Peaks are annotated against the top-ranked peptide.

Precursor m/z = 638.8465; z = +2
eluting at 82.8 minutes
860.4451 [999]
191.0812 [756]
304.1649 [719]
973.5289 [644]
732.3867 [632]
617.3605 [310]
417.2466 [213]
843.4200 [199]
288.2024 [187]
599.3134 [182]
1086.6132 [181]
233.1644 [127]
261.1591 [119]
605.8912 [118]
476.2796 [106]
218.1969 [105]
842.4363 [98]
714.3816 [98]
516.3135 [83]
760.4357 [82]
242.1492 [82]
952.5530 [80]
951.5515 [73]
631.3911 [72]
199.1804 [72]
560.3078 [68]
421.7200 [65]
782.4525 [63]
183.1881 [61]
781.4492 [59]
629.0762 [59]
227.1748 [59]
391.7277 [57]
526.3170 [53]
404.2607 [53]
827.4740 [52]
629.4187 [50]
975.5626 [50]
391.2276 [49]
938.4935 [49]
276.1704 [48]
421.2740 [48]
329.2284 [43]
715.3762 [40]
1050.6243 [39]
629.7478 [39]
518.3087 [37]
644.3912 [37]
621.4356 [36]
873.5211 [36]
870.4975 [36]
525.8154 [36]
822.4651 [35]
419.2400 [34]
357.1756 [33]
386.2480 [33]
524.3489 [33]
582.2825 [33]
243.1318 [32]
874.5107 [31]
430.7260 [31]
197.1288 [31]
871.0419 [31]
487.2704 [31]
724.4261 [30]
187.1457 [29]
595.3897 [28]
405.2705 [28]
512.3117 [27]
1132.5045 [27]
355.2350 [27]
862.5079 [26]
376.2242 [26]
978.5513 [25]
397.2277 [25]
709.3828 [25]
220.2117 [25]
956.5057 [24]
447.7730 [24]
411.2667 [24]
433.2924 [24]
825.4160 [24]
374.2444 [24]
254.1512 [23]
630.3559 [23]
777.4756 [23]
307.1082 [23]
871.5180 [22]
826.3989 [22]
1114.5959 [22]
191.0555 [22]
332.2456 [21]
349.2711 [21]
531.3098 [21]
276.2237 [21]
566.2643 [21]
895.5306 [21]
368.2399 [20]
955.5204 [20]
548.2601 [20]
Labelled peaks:
191.0812: b1
199.1804: internal LL-CO
227.1748: internal LL
242.1492: internal LQ
243.1318: internal EL
276.1704: a2
288.2024: y2
304.1649: b2
355.2350: internal LLQ
357.1756: internal LQD
417.2466: b3
421.7200: y7-H2O²⁺
430.7260: y7²⁺
487.2704: y8²⁺
516.3135: y4
617.3605: y5
714.3816: y6-H2O
732.3867: y6
842.4363: b7-H2O
843.4200: b7-NH3
860.4451: b7
955.5204: y8-H2O
956.5057: y8-NH3
973.5289: y8
1086.6132: y9
Assignment: [Carbamyl]-FLLQDTVELR
Match confidence: firm, 99%
Other candidates: none found
Mods: carbamylation on the N-terminus
Precursor mass error: -3.0 ppm
Backbone bonds with an ion: 8 of 9
From protein: Eukaryotic translation initiation factor 4 gamma 2 (EIF4G2, P78344)
Location: 296-305
Taxon: Homo sapiens
Precursor neutral mass: 1275.678 Da

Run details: Sample: Homo sapiens. The sample: strain: BT-474; material: cultured breast cancer cells; extract: full proteome, hydrophilic strong anion exchange fractionation; fraction: 12. Enzyme used for proteolysis: trypsin. Precursors were fragmented using HCD.